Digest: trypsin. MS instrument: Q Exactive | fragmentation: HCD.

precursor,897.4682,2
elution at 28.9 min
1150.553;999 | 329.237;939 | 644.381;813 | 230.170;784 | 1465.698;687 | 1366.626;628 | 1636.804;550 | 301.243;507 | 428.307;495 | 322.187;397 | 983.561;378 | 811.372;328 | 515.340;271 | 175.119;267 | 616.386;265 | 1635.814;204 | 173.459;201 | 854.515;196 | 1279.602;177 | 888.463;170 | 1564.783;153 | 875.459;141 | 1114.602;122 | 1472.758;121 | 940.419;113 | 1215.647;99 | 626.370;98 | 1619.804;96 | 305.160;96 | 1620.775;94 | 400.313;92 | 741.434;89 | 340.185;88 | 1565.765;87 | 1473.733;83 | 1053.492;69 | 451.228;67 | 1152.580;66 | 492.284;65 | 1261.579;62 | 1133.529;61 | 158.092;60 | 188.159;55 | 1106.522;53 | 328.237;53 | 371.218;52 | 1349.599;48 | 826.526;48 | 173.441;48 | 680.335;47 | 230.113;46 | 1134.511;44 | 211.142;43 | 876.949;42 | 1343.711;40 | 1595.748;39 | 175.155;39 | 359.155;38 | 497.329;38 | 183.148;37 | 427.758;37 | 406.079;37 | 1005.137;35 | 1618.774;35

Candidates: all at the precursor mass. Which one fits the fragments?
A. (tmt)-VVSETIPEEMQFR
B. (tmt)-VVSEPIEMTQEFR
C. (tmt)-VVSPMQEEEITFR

B, i.e. (tmt)-VVSEPIEMTQEFR.

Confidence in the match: 99%
Interpreted peaks:
y_1-NH3	158.092
y_1	175.119
int PI-CO	183.148
int PI	211.142
int TQ	230.113
cleaved tag	230.170
a_1	301.243
y_2-NH3	305.160
y_2	322.187
b_1	329.237
int EPI	340.185
int TQE	359.155
a_2	400.313
b_2	428.307
y_3	451.228
b_3-H2O	497.329
b_3	515.340
a_4	616.386
b_4-H2O	626.370
b_4	644.381
y_5	680.335
b_5	741.434
y_6	811.372
a_6	826.526
b_6	854.515
precursor-H2O++	888.463
y_7	940.419
b_7	983.561
y_8	1053.492
b_8	1114.602
y_9-NH3	1133.529
y_9	1150.553
b_9	1215.647
y_10-H2O	1261.579
y_10	1279.602
b_10	1343.711
y_11-NH3	1349.599
y_11	1366.626
y_12	1465.698
b_11	1472.758
b_12	1619.804